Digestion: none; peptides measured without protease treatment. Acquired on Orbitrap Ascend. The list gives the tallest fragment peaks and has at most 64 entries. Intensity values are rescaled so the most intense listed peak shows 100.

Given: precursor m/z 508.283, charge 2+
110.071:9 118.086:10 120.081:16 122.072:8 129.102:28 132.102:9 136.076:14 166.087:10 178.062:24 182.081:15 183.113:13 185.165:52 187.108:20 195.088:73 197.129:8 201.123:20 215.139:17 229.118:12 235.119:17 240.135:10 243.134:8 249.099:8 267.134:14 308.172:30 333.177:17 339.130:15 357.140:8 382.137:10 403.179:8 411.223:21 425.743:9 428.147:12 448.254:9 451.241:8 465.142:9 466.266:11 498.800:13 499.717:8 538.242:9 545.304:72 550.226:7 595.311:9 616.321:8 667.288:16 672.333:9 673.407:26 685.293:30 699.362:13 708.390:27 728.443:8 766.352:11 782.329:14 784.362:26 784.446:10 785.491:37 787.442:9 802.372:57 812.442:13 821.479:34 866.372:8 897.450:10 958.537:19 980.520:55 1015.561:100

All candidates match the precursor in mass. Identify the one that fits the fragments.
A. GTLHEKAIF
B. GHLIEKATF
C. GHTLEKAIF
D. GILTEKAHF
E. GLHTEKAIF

Answer: B
Counting the matched b and y ions gives 3 for A, 10 for B, 5 for C, 3 for D and 5 for E.

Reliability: confident
Fragment assignments:
1015.561: parent
195.088: b2
821.479: y7
308.172: b3
708.390: y6
958.537: y8
120.081: Imm-F
267.134: y2
466.266: y4
166.087: y1
110.071: Imm-H
448.254: y4-H2O
595.311: y5
425.743: b8++